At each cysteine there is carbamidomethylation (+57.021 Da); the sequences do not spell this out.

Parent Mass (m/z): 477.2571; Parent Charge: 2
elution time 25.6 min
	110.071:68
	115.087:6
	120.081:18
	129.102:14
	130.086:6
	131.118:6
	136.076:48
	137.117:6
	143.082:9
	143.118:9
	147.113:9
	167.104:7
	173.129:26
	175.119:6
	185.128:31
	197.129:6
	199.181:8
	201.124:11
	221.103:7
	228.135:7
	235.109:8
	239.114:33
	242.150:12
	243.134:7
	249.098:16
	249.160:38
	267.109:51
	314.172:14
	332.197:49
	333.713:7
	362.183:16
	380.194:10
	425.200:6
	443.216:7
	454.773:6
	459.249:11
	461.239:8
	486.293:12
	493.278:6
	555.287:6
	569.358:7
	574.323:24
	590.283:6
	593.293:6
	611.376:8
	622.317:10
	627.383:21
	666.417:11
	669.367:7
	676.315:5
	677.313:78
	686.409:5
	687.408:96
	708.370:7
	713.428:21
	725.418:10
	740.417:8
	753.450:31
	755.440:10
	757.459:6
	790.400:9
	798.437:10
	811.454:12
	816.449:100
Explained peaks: 185.128: y1 +R(+10.01), 332.197: y2 +F, 461.239: y3 +E, 574.323: y4 +I, 687.408: y5 +L, 816.449: y6 +E, 267.109: b2 +HE, 380.194: b3 +L, 493.278: b4 +I, 622.317: b5 +E, 798.437: y6-H2O, 249.098: b2-H2O, 362.183: b3-H2O, 239.114: a2, 243.134: internal EL, 110.071: imm. H, 120.081: imm. F
Plausible peptides: {"HELIEFR(+10.01)": 0.99}
Mods: a heavy SILAC label on R7; Calculated monoisotopic mass: 952.5006 Da; Mass error: -1.0 ppm; Explained intensity: 49%; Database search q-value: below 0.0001; Protein match: Clathrin heavy chain 1 (CLTC, Q00610); Organism: Homo sapiens; Order not fixed by the main ion series: none

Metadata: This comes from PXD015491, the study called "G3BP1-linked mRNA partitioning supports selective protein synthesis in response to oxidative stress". The sample was obtained from Homo sapiens. Conditions of this sample: strain: PC-3; material: cells; extract: streptavidin pull-down of APEX-biotinylated proteins; silac mix: light empty-vector APEX control and heavy APEX-G3BP1. Digestion of the proteins employed trypsin. MS2 spectra: HCD, acquired on Orbitrap Fusion Lumos.